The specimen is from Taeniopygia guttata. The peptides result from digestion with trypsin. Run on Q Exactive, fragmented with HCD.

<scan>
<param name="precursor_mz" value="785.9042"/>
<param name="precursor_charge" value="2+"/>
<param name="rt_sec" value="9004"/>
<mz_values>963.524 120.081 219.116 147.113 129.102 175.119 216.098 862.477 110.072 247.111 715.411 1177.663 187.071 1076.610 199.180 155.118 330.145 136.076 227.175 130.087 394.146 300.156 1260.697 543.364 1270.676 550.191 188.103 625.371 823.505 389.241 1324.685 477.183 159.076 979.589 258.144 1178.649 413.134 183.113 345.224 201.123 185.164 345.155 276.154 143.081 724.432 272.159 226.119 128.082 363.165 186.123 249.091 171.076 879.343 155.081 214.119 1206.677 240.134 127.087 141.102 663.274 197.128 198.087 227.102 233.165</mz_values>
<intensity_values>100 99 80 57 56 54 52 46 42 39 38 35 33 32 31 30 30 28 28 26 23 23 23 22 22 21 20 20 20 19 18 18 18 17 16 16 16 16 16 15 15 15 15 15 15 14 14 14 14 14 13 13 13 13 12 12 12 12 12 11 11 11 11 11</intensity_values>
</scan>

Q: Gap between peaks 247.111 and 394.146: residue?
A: Gap of 147.035 observed, consistent with residue mass 147.035 for methionine (M) with oxidation.

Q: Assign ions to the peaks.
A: 175.119 y1 | 345.224 y3 | 543.364 y5 | 715.411 y7 | 862.477 y8 | 963.524 y9 | 1076.610 y10 | 1177.663 y11 | 1324.685 y12 | 247.111 b2 | 394.146 b3 | 1260.697 y12-CH4SO | 183.113 b2-CH4SO | 477.183 b4-H2O | 219.116 a2 | 120.081 F immonium

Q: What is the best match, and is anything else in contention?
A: M[Oxidation]VM[Oxidation]TLTFGDVVAVR
Confidence in the match: 99%